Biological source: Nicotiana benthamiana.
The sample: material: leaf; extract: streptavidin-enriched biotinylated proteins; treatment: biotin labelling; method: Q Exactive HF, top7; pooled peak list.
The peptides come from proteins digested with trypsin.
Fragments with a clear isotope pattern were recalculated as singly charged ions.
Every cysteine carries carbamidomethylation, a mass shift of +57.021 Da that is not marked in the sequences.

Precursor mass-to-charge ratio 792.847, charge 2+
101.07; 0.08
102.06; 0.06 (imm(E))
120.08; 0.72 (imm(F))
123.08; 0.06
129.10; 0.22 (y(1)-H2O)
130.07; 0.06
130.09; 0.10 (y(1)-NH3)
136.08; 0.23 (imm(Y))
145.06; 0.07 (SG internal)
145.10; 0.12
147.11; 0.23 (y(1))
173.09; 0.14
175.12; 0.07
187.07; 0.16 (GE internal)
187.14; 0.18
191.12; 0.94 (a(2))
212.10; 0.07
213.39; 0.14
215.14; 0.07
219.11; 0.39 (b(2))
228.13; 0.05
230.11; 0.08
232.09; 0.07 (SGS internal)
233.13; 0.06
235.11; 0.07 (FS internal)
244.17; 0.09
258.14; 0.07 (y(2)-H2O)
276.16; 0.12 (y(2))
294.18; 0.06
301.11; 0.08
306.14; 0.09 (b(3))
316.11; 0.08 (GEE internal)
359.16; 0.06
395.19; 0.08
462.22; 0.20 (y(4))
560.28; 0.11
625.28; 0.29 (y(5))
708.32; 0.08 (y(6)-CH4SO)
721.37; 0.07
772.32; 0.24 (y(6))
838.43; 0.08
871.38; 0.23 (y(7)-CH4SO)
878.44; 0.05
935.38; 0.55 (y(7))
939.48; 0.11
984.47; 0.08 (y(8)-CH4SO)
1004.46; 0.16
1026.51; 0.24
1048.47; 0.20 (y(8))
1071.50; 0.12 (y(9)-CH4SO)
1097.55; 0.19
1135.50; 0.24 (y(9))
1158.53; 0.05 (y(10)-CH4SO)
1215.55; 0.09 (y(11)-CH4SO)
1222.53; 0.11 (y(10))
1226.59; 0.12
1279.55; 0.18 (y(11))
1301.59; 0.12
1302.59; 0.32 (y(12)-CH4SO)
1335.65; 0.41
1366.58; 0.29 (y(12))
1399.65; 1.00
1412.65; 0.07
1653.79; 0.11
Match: AFSGSSLYM[Oxidation]YGEEK
ID confidence: very strong, 99%
PTMs: oxidation on M9
Intensity explained: 61%
Backbone bonds with an ion: 11 of 13
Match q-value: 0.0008
Peptide ends: one end was not made by the enzyme